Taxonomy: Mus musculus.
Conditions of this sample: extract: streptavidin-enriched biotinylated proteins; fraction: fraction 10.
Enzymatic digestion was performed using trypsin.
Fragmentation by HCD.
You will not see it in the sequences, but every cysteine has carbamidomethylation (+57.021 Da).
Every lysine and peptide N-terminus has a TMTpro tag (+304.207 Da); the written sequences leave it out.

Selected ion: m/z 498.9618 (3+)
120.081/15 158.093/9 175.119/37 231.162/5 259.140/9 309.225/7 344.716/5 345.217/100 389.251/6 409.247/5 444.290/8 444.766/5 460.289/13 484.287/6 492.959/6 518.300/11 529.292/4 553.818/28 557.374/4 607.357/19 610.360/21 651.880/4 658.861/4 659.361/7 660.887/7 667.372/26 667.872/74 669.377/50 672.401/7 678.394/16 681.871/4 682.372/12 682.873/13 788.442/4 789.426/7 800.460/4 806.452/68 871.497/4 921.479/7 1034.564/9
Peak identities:
ion	m/z
y1 +R	175.119
y3 +LT	389.251
y4 +A	460.289
y5 +F	607.357
y6 +A	678.394
y7 +Q	806.452
y8 +D	921.479
y9 +I	1034.564
b1++ +R	231.162
b3++ +ID	345.217
b4++ +Q	409.247
b5++ +A	444.766
b6++ +F	518.300
b7++ +A	553.818
b8++ +L	610.360
b9++ +T	660.887
y1-NH3	158.093
y2-NH3	259.140
y7-H2O	788.442
y7-NH3	789.426
b2-NH3	557.374
b3-NH3	672.401
b4-NH3	800.460
b5-NH3	871.497
b9-H2O++	651.880
prec-H2O+++	492.959
imm F	120.081
Peptide candidates:
* RIDQAFALTR, probability 99%
Modified residues: only the fixed ones; Theoretical neutral mass: 1493.8639 Da; Matched intensity: 66%; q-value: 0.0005; Species: Mus musculus; Precursor neutral mass: 1493.864 Da